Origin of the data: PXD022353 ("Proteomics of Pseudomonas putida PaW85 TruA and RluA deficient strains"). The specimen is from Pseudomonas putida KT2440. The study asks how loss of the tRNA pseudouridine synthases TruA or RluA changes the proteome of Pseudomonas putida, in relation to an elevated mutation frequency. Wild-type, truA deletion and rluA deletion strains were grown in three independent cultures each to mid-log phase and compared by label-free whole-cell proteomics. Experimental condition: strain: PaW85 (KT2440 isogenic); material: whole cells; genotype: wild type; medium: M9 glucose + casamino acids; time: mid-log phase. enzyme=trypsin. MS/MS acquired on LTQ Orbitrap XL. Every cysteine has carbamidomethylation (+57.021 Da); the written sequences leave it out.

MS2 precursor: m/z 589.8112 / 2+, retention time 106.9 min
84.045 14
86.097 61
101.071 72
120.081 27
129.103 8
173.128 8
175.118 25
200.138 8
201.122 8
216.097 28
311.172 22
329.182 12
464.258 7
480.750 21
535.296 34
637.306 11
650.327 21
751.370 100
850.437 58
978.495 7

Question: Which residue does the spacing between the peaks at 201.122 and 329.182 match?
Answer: The gap equals 128.060 and corresponds to glutamine (Q), which has a residue mass of 128.059.

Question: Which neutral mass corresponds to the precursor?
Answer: A neutral mass of 1177.608 Da follows from (m/z − 1.00728) × 2.

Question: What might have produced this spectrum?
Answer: {"LSQVTDAFAAR": "almost certain, 99%"}

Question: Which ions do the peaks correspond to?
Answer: 751.370 = y7; 101.071 = immonium Q; 86.097 = immonium L/I; 850.437 = y8; 535.296 = y5; 216.097 = internal-SQ; 120.081 = immonium F; 175.118 = y1; 311.172 = b3-18; 480.750 = y9-18^2+; 650.327 = y6; 84.045 = immonium Q-17; 329.182 = b3; 173.128 = a2; 201.122 = b2; 464.258 = y4; 978.495 = y9

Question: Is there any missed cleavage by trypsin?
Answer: No missed sites.

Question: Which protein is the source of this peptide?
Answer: Chaperone protein HscA homolog (hscA, Q88PK4), residues 590 to 600.